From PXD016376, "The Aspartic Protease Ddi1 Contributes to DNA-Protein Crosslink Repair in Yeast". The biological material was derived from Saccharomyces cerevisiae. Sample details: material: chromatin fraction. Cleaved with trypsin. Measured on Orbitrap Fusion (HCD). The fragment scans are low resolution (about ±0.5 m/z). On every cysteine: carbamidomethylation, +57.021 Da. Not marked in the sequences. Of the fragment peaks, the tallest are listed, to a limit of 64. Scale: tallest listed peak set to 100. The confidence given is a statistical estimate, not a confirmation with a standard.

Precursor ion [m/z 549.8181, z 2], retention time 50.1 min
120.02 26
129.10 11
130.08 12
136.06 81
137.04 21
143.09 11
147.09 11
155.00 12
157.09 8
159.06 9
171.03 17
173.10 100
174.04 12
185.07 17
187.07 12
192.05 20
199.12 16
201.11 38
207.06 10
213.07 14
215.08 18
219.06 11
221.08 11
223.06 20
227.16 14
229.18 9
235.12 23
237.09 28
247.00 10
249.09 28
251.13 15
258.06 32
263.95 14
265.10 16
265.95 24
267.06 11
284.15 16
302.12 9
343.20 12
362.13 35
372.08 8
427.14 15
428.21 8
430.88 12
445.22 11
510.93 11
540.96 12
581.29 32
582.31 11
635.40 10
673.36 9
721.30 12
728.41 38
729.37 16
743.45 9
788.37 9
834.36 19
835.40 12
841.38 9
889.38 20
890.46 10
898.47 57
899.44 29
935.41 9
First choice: SLGIFPTVEK(+8.01), almost certain
PTMs: a heavy SILAC label on K10 | Formula: C45[13C]6H83N9[15N]2O15 | Monoisotopic mass: 1097.6212 Da | Error: +0.4 ppm | Matched intensity: 37% | Residues the ladder does not order: S1-L2, P6-V8
Assigned peaks:
120.02 26 imm F
129.10 11 ?
130.08 12 ?
136.06 81 ?
137.04 21 ?
143.09 11 ?
147.09 11 ?
155.00 12 y1
157.09 8 ?
159.06 9 ?
171.03 17 ?
173.10 100 a2
174.04 12 ?
185.07 17 ?
187.07 12 ?
192.05 20 ?
199.12 16 ?
201.11 38 b2
207.06 10 ?
213.07 14 ?
215.08 18 ?
219.06 11 ?
221.08 11 ?
223.06 20 ?
227.16 14 ?
229.18 9 ?
235.12 23 ?
237.09 28 ?
247.00 10 ?
249.09 28 ?
251.13 15 ?
258.06 32 b3
263.95 14 ?
265.10 16 ?
265.95 24 ?
267.06 11 ?
284.15 16 y2
302.12 9 ?
343.20 12 a4
362.13 35 ?
372.08 8 ?
427.14 15 ?
428.21 8 ?
430.88 12 ?
445.22 11 ?
510.93 11 ?
540.96 12 p-H2O 2+
581.29 32 y5
582.31 11 y5 iso1
635.40 10 ?
673.36 9 ?
721.30 12 ?
728.41 38 y6
729.37 16 y6 iso1
743.45 9 ?
788.37 9 ?
834.36 19 ?
835.40 12 ?
841.38 9 y7
889.38 20 ?
890.46 10 ?
898.47 57 y8
899.44 29 y8 iso1
935.41 9 ?